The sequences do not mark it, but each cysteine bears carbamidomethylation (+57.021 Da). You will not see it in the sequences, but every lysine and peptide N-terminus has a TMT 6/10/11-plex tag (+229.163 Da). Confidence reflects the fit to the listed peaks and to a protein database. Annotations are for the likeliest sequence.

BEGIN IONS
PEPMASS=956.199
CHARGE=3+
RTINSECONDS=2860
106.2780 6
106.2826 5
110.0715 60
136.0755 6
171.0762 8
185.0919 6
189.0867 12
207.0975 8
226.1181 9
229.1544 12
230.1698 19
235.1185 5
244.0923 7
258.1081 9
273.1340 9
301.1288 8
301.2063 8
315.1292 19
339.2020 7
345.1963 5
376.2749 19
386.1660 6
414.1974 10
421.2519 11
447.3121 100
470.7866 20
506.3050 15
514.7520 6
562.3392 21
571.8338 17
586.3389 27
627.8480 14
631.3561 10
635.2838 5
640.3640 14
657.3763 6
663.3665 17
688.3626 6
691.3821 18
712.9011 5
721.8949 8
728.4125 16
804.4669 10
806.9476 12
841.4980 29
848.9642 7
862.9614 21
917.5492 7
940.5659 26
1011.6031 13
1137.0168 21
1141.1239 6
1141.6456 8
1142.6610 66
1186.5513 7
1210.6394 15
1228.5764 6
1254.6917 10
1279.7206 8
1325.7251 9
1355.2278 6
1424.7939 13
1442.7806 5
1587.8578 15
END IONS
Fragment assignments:
- y1 +K, 376.27
- y2 +A, 447.31
- y3 +N(deam), 562.34
- y4 +E, 691.38
- y5 +I, 804.47
- y6 +L, 917.55
- y8 +PQ, 1142.66
- y8^2, 571.83
- y9 +H, 1279.72
- y9^2, 640.36
- y10 +Y, 1442.78
- y10^2, 721.89
- y12^2 +AV, 806.95
- y19^2, 1141.12
- b1 +A, 301.21
- b4 +GID, 586.34
- b5 +A, 657.38
- b6 +A, 728.41
- b7 +I, 841.50
- b8 +V, 940.57
- b9 +A, 1011.60
- b11 +QD, 1254.69
- b12 +A, 1325.73
- b13 +V, 1424.79
- b14 +Y, 1587.86
- b15^2 +H, 862.96
- b21^2, 1210.64
- y9-18^2, 631.36
- internal-PQ, 226.12
- internal-HP, 235.12
- internal-QD, 244.09
- internal-DAA, 258.11
- internal-YH-28, 273.13
- internal-YH, 301.13
- internal-AQD, 315.13
- internal-PQL, 339.20
- internal-AQDA, 386.17
- internal-VAQD, 414.20
- imm(H), 110.07
- imm(Y), 136.08
- intact tag, 230.17
Proposed peptide: AGIDAAIVAQDAVYHPQLIEN(deam)AK
Probability: 99%
Close rivals: none found
Formula: C123[13C]8H210N30[15N]2O39; Calculated mass: 2865.5642 Da; Backbone bonds with an ion: 18 of 22; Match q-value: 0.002; Order not shown by the fragments: G2-D4, Q10-D11, P16-Q17

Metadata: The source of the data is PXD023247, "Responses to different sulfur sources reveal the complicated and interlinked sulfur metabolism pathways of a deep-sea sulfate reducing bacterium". The specimen is from Oceanidesulfovibrio marinus. Conditions of this sample: run type: fraction series; strain: CS1; material: cells. Digestion of the proteins employed trypsin. The instrument in this experiment was Q Exactive Plus; ions were fragmented by HCD.